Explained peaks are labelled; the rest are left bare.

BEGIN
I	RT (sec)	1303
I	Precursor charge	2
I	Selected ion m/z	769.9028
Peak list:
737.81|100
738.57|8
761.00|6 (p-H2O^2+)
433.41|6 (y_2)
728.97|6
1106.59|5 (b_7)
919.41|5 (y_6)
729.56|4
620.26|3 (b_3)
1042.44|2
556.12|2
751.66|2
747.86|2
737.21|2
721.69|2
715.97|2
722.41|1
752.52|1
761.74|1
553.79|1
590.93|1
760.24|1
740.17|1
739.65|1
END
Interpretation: (tmt)-QM(ox)DTNRDGK(tmt) (highly likely)
Elemental formula: C56[13C]8H109N17[15N]2O22S
Calculated mass: 1537.7924 Da
Precursor mass error: -0.9 ppm
Share of listed intensity explained: 15%
Bond coverage: 2 of 8
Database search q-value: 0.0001
Protein: Neurocalcin-delta (Ncald, Q91X97)
Order taken from the database: Q1-D3, T4-D7, G8-K9

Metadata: Species: Mus musculus. Experimental condition: strain: C57BL/6J background; material: hippocampus; time: postnatal day 20; extract: total proteome (phospho-enrichment flow-through), high-pH reversed-phase fraction; tmt mix: 5 control and 5 Ndr1/2 double knockout hippocampi; fraction: high-pH fraction 4. The digestion used trypsin. Mass spectrometer: Orbitrap Eclipse. Fragmentation method: CID. Fragments were measured at unit resolution, so match them within 0.5 m/z.